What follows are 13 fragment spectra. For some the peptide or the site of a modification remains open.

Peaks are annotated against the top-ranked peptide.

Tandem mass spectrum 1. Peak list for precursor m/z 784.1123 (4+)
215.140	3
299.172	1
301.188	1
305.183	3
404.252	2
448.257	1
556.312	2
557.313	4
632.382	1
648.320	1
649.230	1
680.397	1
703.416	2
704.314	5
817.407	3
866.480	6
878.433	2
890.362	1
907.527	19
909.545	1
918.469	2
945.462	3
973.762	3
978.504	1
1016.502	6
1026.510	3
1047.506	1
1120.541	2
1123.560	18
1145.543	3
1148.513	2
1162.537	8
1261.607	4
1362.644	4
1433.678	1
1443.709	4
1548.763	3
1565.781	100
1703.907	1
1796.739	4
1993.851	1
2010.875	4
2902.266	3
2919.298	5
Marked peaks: y3+ +GPK = 301.188, y4+ +F = 448.257, y6+ +AL = 632.382, y7+ +A = 703.416, y8+ +Y = 866.480, y9+ +C[+57.0215] = 1026.510, y10+ +P = 1123.560, y26+ = 2919.298, b2+ +TL = 215.140, b13+ = 1362.644, b18+ = 2010.875, y26-NH3+ = 2902.266, b18-NH3+ = 1993.851
What it could be:
1) TLSAGSHAEHEGK[+57.0215]PYC[+57.0215]NNPC[+57.0215]YAALFGPK (15%)
2) TLSAGSH[+57.0215]AEHEGKPYC[+57.0215]NNPC[+57.0215]YAALFGPK (10%)
3) TLSAGSHAEH[+57.0215]EGKPYC[+57.0215]NNPC[+57.0215]YAALFGPK (10%)

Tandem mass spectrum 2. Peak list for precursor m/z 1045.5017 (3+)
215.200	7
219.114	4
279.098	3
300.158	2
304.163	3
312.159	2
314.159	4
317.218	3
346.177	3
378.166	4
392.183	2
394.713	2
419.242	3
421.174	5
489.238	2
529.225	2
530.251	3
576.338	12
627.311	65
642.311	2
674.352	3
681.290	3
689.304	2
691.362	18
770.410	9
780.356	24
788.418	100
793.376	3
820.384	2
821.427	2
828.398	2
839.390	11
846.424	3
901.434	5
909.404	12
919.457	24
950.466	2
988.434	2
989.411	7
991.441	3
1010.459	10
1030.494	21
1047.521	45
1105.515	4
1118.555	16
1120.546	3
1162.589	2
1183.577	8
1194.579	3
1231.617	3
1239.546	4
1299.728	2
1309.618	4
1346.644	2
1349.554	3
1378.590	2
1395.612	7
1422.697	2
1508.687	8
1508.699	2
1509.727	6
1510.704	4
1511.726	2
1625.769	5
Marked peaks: y3+ +GIK = 317.218, y6+ +GTT = 576.338, y7+ +N[+0.9840] = 691.362, y8+ +P = 788.418, y8++ = 394.713, y9+ +M = 919.457, y10+ +Q = 1047.521, y11+ +A = 1118.555, y12+ +L = 1231.617, y13+ +D = 1346.644, y14+ +Y = 1509.727, b2+ +AF = 219.114, b4+ +SD = 421.174, b6+ +PY = 681.290, b7+ +V = 780.356, b8+ +E = 909.404, b9+ +T = 1010.459, b11+ +TQ = 1239.546, b15+ = 1625.769, y8-H2O+ = 770.410, y9-H2O+ = 901.434, y10-NH3+ = 1030.494, b13-H2O+ = 1395.612, b14-H2O+ = 1508.687, internal YD = 279.098, internal DLA = 300.158, internal VYD = 378.166, internal YVE = 392.183, internal PYVE = 489.238, internal PN[+0.9840]GTTG = 529.225
What it could be:
1) AFSDPYVETTQSSLVYDLAQMPN[+0.9840]GTTGIK (99%)
Mods: deamidation on N23
Precursor mass error: +1.0 ppm
Protein: Heat shock 70 kDa protein 4a (hspa4a, Q7ZU46)

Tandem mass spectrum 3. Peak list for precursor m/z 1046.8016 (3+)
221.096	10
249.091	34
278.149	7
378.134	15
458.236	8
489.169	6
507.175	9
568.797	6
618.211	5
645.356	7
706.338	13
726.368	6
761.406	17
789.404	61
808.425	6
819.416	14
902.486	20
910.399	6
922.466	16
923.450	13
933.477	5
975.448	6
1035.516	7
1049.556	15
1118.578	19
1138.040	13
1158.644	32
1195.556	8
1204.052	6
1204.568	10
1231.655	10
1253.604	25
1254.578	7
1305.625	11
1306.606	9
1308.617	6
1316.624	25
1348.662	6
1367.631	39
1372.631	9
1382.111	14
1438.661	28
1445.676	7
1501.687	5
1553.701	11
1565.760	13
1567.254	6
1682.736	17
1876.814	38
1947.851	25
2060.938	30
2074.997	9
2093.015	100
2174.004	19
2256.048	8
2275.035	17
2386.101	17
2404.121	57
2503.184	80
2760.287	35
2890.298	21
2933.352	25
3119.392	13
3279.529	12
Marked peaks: y5+ = 645.356, y6+ +Y = 808.425, y7+ +N[+0.9840] = 923.450, y10+ +GC[+57.0215]I = 1253.604, y11+ +N = 1367.631, y12+ +A = 1438.661, y13+ +D = 1553.701, y14+ +E = 1682.736, y15++ +H = 910.399, y16+ +G = 1876.814, y17+ +A = 1947.851, y18+ +L = 2060.938, y19+ +L = 2174.004, y20+ +T = 2275.035, y20++ = 1138.040, y21+ +E = 2404.121, y22+ +V = 2503.184, y23++ +E = 1316.624, y25+ +EE = 2890.298, y25++ = 1445.676, b2+ +M[+15.9949]T = 249.091, b3+ +E = 378.134, b4+ +E = 507.175, y21-H2O+ = 2386.101, y24-NH3++ = 1372.631, b4-H2O+ = 489.169, b5-H2O+ = 618.211, a2+ = 221.096
What it could be:
1) M[+15.9949]TEEEVETLLAGHEDANGC[+57.0215]IN[+0.9840]YEELVR (80%)
2) M[+15.9949]TEEEVETLLAGHEDAN[+0.9840]GC[+57.0215]INYEELVR (15%)

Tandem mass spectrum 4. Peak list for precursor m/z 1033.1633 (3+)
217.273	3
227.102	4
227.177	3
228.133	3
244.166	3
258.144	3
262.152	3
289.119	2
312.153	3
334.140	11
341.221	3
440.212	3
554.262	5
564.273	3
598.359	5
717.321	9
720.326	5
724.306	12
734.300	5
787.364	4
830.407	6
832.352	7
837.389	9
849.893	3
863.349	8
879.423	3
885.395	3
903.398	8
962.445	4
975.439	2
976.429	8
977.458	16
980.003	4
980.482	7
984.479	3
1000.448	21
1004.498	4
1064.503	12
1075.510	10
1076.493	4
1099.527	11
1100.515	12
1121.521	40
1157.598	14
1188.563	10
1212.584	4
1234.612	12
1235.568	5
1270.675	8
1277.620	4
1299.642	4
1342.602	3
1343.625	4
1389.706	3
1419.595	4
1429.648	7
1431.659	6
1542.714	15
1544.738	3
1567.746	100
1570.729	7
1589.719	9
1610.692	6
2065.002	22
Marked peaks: y2+ +SR = 262.152, y5+ +SSQ = 564.273, y6+ +C[+57.0215] = 724.306, y7+ +L = 837.389, y10+ +LVY = 1212.584, y11+ +S = 1299.642, y14+ +GDA = 1542.714, b8+ = 832.352, b9+ +A = 903.398, b10+ +P = 1000.448, b11+ +V = 1099.527, b14+ +DGA = 1342.602
What it could be:
1) EDISGC[+57.0215]AVAPVDGALVGDASLVYLC[+57.0215]SSQSR isolated at M+1 (90%)
Mods: carbamidomethylation on C6 and carbamidomethylation on C25
Protein: BOS complex subunit NOMO1 (nomo, X1WEJ6)

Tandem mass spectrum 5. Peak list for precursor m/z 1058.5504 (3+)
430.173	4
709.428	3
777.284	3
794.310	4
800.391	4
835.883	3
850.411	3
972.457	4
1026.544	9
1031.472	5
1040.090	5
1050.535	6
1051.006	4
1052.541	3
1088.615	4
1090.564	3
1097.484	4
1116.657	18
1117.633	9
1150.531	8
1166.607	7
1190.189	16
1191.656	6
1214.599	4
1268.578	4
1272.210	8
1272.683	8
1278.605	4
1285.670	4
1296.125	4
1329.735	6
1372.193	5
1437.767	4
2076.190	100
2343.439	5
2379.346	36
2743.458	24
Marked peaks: y18+ = 2076.190, y20++ +GV = 1116.657, y21+ +F = 2379.346, y21++ = 1190.189, y24+ +SNY = 2743.458, b3+ +NWE = 430.173, b6+ +SNY = 794.310, b9+ +FGV = 1097.484, b6-NH3+ = 777.284, precursor-NH3+++ = 1052.541
What it could be:
1) NWESNYFGVPLQNLVTPDRPIPLFVEK isolated at M+1 (60%)

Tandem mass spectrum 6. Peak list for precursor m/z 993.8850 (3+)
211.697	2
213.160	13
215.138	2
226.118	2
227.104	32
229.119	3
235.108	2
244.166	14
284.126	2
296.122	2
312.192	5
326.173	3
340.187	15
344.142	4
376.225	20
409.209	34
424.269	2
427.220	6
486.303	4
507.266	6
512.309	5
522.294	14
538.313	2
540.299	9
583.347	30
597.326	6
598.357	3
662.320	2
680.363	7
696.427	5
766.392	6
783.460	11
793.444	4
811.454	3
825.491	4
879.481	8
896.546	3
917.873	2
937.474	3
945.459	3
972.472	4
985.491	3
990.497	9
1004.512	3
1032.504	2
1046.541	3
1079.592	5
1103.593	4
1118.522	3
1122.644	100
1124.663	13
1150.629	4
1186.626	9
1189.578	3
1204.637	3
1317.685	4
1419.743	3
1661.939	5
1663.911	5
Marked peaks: y2+ +PK = 244.166, y5+ +PEI = 583.347, y6+ +L = 696.427, y7+ +S = 783.460, y8+ +I = 896.546, y10+ +PE = 1122.644, y15+ = 1661.939, b2+ +IV = 213.160, b3+ +Y = 376.225, b4+ +M = 507.266, b9+ = 990.497, b10+ +I = 1103.593, b11+ +T = 1204.637, b9-H2O+ = 972.472, b11-H2O+ = 1186.626, internal IT = 215.138, internal PE = 227.104, internal DI = 229.119, internal TLP = 312.192, internal PDI = 326.173, internal LPE = 340.187, internal PEIS = 427.220, internal PDISAI = 597.326
What it could be:
1) IVYMPDISAITLPEISLPEISLPEIPK isolated at M+1 (99%)
Mods: none
Protein: Apolipoprotein Bb, tandem duplicate 1 isoform X1 (apobb.1, A0A8M2B7H0)

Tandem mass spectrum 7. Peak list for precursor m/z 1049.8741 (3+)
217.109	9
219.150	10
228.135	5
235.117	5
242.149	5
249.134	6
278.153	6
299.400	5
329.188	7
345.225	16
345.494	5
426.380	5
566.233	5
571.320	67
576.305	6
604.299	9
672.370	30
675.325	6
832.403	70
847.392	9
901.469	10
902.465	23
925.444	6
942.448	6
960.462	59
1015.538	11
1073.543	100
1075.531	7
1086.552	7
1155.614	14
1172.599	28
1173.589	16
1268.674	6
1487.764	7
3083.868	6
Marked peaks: y3+ +GIR = 345.225, y5+ +PE = 571.320, y6+ +T = 672.370, y7+ +C[+57.0215] = 832.403, y8+ +Q = 960.462, y9+ +L = 1073.543, y10+ +V = 1172.599, y13+ +SDL = 1487.764, b5+ = 604.299, b8+ +INA = 902.465, b9+ +I = 1015.538, y8-H2O+ = 942.448, b11-H2O+ = 1155.614, b12-H2O+ = 1268.674, a2+ = 219.150, a5+ = 576.305, internal IN = 228.135, internal LQ = 242.149
What it could be:
1) VFEDIINAIASIAGSSASDLVLQC[+57.0215]TPEGIR isolated at M+1 (90%)
Mods: carbamidomethylation on C24
Protein: Myomesin 2a (myom2a, E7EYE1)

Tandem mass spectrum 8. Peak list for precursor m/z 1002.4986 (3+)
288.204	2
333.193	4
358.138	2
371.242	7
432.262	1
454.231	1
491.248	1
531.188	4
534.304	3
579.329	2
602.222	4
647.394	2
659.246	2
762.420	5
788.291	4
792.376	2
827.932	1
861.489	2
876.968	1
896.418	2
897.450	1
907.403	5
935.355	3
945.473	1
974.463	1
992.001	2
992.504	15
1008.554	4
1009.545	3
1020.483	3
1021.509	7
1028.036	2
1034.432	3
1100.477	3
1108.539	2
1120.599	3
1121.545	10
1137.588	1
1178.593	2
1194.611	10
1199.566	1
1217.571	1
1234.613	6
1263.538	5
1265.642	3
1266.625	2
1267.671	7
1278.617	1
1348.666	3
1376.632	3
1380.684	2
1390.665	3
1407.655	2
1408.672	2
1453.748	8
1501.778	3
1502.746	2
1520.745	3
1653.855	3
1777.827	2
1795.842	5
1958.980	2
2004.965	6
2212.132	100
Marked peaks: y8+ = 792.376, y9+ +D = 907.403, y10+ +L = 1020.483, y11+ +T = 1121.545, y12+ +L = 1234.613, y15+ +PGL = 1501.778, y25++ = 1266.625, b22+ = 2212.132, y12-NH3+ = 1217.571, b5-H2O+ = 454.231
What it could be:
1) VGEVSVLNVDC[+57.0215]TTAGPGLLTLDAESDSGVK isolated at M+2 (60%)

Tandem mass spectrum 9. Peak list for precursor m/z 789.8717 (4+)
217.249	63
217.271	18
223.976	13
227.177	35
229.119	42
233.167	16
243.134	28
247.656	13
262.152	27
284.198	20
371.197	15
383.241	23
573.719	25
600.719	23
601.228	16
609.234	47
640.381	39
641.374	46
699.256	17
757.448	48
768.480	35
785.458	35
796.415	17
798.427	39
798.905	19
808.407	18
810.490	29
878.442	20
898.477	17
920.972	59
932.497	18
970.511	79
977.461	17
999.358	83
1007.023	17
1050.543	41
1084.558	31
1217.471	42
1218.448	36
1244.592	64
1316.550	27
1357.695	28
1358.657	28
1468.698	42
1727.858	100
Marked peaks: y3+ +HVK = 383.241, y6+ +SGL = 640.381, y8+ +GI = 810.490, y9+ +C[+57.0215] = 970.511, y10+ +N = 1084.558, y11+ +C[+57.0215] = 1244.592, y12+ +L = 1357.695, y15+ +LEQ = 1727.858, y16++ +L = 920.972, b6+ = 699.256, b9+ +QDG = 999.358, b10++ +F = 573.719, b11+ +A = 1217.471, b11++ = 609.234, b12+ +V = 1316.550, y13-NH3+ = 1468.698, b11-NH3++ = 600.719, internal LL = 227.177, internal LE = 243.134, internal AVL = 284.198, internal LEQ = 371.197
What it could be:
1) DTHNC[+57.0215]AQDGFAVLLEQLC[+57.0215]NC[+57.0215]GISGLHVK (40%)

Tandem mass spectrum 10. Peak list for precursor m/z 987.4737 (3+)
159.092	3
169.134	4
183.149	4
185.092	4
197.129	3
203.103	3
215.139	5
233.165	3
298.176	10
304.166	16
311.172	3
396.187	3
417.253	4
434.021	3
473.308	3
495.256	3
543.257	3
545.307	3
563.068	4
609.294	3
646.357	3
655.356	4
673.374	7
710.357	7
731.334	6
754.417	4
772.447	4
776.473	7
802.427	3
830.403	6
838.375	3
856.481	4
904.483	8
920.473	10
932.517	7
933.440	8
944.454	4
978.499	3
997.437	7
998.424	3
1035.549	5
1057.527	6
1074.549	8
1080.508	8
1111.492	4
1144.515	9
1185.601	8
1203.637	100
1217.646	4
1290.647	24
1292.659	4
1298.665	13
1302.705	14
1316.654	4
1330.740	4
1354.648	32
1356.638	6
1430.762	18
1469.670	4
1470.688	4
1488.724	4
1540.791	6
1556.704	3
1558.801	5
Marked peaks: y7+ = 802.427, y10+ +SAN = 1074.549, y12+ +NQ = 1316.654, y23++ = 1185.601, y10-NH3+ = 1057.527, y12-H2O+ = 1298.665, y15-NH3+ = 1540.791
What it could be:
1) NFQEAQAN[+0.9840]LNEAAAGLNQSANELVQASR isolated at M+1 (20%)
2) NFQEAQANLN[+0.9840]EAAAGLNQSANELVQASR isolated at M+1 (15%)
3) N[+0.9840]FQEAQANLNEAAAGLNQSANELVQASR isolated at M+1 (10%)
4) NTLAVHLM[+15.9949]AQGLYNHATVTKDDKSDSD (5%)

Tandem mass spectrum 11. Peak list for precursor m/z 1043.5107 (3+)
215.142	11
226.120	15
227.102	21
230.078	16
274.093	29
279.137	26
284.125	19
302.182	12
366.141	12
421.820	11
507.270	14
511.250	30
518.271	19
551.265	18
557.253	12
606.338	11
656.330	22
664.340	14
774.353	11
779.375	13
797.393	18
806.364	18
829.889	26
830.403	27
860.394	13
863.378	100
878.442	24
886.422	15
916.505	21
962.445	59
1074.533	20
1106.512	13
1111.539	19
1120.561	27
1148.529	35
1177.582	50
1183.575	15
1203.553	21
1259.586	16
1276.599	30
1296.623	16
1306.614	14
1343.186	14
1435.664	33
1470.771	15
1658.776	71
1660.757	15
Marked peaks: y5+ = 518.271, y7+ +C[+57.0215]Q = 806.364, y8+ +G = 863.378, y9+ +V = 962.445, y10+ +W = 1148.529, y11+ +Q = 1276.599, y15+ = 1658.776, y15++ = 829.889, y16++ +L = 886.422, b5+ = 557.253, b6+ +V = 656.330, internal PEG = 284.125, internal PEGVQ = 511.250
What it could be:
1) DVLDNVVQTSDAVLPEGVQWVGC[+57.0215]QGSQAR isolated at M+1 (90%)
Mods: carbamidomethylation on C23
Protein: Sulfhydryl oxidase (qsox1, B0UXN0)

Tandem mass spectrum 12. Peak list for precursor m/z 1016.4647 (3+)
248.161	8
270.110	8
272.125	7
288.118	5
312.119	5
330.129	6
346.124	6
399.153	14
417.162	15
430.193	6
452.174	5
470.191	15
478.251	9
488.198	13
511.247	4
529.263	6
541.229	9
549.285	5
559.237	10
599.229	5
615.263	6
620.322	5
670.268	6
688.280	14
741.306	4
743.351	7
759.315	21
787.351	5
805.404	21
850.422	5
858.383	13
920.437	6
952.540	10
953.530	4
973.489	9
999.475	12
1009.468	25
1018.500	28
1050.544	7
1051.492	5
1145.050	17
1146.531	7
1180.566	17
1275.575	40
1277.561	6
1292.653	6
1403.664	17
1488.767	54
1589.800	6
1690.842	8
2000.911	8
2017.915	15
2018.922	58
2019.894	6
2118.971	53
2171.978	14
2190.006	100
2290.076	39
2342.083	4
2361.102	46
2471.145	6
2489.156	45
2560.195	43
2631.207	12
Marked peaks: y2+ +TK = 248.161, y4+ +TE = 478.251, y5+ +A = 549.285, y6+ +A = 620.322, y8+ +GQ = 805.404, y9+ +N[+0.9840] = 920.437, y12+ +PEE = 1275.575, y13+ +K = 1403.664, y19+ = 2017.915, y19++ = 1009.468, y20+ +T = 2118.971, y21+ +A = 2190.006, y22++ +V = 1145.050, y23++ +A = 1180.566, y24+ +E = 2489.156, y25+ +A = 2560.195, y26+ +A = 2631.207, b3+ +ASE = 288.118, b4+ +E = 417.162, b5+ +A = 488.198, b6+ +A = 559.237, b7+ +E = 688.280, b8+ +A = 759.315, b9+ +V = 858.383, y19-NH3+ = 2000.911, y20-NH3++ = 1051.492, y21-H2O+ = 2171.978, y23-H2O+ = 2342.083, y24-H2O+ = 2471.145, b3-H2O+ = 270.110, b4-H2O+ = 399.153, b5-H2O+ = 470.191, b6-H2O+ = 541.229, b7-H2O+ = 670.268, b8-H2O+ = 741.306, internal EAA = 272.125, internal EEA-H2O = 312.119, internal EEA = 330.129, internal SEE = 346.124, internal PTTAED = 615.263
What it could be:
1) ASEEAAEAVATPTTAEDKPEEN[+0.9840]GQAATETK (98%)
Mods: deamidation on N22
Precursor mass error: -0.5 ppm
Protein: MARCKS-related protein 1-A (marcksl1a, Q6PD99)

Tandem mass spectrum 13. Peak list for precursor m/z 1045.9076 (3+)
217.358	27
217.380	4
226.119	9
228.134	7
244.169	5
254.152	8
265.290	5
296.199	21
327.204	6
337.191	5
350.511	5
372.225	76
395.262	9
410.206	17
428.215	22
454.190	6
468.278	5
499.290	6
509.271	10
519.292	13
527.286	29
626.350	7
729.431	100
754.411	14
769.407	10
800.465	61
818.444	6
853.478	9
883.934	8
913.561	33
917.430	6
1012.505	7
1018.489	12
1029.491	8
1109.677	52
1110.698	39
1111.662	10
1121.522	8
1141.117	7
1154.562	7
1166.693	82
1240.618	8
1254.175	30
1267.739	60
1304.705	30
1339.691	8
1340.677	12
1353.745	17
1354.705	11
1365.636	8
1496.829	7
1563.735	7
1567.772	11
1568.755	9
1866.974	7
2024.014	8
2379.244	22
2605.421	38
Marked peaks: y3+ +PQK = 372.225, y4+ +F = 519.292, y6+ +PL = 729.431, y7+ +A = 800.465, y8+ +I = 913.561, y10+ +PV = 1109.677, y11+ +G = 1166.693, y12+ +T = 1267.739, y22++ = 1254.175, b5+ = 428.215, b6+ +V = 527.286, b7+ +V = 626.350, b8+ +Q = 754.411, b9+ +V = 853.478, b16++ = 883.934, b19+ +VTG = 2024.014, b19++ = 1012.505, b5-H2O+ = 410.206, b6-H2O+ = 509.271, a6+ = 499.290, internal PQ = 226.119, internal VQ = 228.134, internal PVV = 296.199, internal VVQ = 327.204, internal PVVV = 395.262
What it could be:
1) SGSPVVVQVQLEREEEVTGPVIAPLFPQK isolated at M+3 (99%)
Mods: none
Protein: Activating signal cointegrator 1 complex subunit 3 (snrnp200, B0S754)

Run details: Sampled organism(s): Danio rerio. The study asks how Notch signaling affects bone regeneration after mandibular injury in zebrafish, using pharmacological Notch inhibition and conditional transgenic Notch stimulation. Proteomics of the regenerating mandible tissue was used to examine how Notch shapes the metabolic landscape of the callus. Proteins were proteolysed with trypsin. Source instrument: Q Exactive HF. Fragment peaks have been charge-reduced to 1+ wherever their charge could be determined.